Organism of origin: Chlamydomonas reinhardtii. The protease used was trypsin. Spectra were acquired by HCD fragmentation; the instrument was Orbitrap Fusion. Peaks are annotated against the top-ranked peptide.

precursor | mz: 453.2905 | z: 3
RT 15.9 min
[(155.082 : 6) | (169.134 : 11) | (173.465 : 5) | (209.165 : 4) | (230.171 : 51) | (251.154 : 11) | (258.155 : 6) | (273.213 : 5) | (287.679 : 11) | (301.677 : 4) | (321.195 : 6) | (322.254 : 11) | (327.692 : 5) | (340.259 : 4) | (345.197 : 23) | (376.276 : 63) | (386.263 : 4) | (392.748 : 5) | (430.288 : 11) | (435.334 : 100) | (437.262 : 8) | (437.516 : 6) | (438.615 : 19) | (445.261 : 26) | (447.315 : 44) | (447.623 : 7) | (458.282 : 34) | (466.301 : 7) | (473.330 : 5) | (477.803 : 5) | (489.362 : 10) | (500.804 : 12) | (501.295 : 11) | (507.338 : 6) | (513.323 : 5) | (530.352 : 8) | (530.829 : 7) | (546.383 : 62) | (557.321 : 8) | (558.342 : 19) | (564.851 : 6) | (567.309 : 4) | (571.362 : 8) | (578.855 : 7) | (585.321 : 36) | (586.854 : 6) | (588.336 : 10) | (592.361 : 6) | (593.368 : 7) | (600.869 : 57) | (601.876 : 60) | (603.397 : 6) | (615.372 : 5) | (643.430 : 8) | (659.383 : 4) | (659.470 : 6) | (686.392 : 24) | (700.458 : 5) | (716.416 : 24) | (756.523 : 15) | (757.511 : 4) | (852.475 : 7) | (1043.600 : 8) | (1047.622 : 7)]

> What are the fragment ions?
y1 +K(tmt)	376.276
y2 +I	489.362
y3 +G	546.383
y4 +L	659.470
y5 +P	756.523
y7++ +RT	507.338
b1 +(tmt)-D	345.197
b2 +R	501.295
b2++	251.154
b3++ +T	301.677
b3-NH3	585.321
b6-NH3	852.475
tag ion	230.171

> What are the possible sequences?
* (tmt)-DRTPLGIK(tmt) | 99%

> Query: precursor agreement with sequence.
From the calculated m/z, 453.2904, an error of +0.1 ppm follows.

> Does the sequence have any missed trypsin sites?
Cleavage was missed after R2, for a total of 1.

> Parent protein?
Bardet-Biedl syndrome 2 protein homolog (CHLRE_06g257250v5, A0A2K3DMF6), residues 524 to 531.